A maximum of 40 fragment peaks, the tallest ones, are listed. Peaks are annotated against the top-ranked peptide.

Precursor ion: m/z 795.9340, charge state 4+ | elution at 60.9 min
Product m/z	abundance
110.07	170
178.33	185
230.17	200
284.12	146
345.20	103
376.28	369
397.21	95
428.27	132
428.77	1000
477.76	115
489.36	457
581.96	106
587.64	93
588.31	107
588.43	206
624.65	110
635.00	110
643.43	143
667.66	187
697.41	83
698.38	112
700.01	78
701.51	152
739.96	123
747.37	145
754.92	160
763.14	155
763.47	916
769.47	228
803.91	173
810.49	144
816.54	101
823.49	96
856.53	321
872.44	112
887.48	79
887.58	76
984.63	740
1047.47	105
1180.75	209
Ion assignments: 110.07 -> H immonium; 230.17 -> cleaved tag; 284.12 -> PAD internal; 376.28 -> y1; 397.21 -> PADL internal; 428.77 -> b4-H3PO4++; 477.76 -> b4++; 489.36 -> y2; 581.96 -> b11+++; 588.43 -> y3; 624.65 -> b12+++; 667.66 -> b13+++; 698.38 -> b9-H3PO4++; 700.01 -> b14+++; 701.51 -> y4; 747.37 -> b9++; 754.92 -> b10-H3PO4++; 803.91 -> b10++; 816.54 -> y5; 856.53 -> b4-H3PO4; 872.44 -> b11++; 887.48 -> b12-H3PO4++; 887.58 -> y6; 984.63 -> y7; 1180.75 -> y9
Possible sequences:
1. (tmt)-GEK(tmt)T(ph)PPDTELHQEPVPADLVLK(tmt), confident, 99%
Modifications: a TMT 6/10/11-plex tag on the N-terminus, a TMT 6/10/11-plex tag on K3, phosphorylation on T4 and a TMT 6/10/11-plex tag on K22
Chemical formula: C131[13C]12H234N30[15N]3O45P
Calculated mass: 3179.7088 Da
Explained intensity: 67%
Bond coverage: 14 of 21
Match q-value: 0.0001
Organism: Mus musculus
Residues whose order the peaks leave open: G1-T4, P5-E9

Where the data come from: Species: Mus musculus. Sample details: strain: C57BL/6J; material: quadriceps muscle; extract: TiO2 phosphopeptide enrichment (acetyl-lysine flow-through); sex: male; mixed groups: young, aged, aged + Corylin, pooled reference. Peptides were generated by digestion with trypsin. Measured on Orbitrap Fusion Lumos.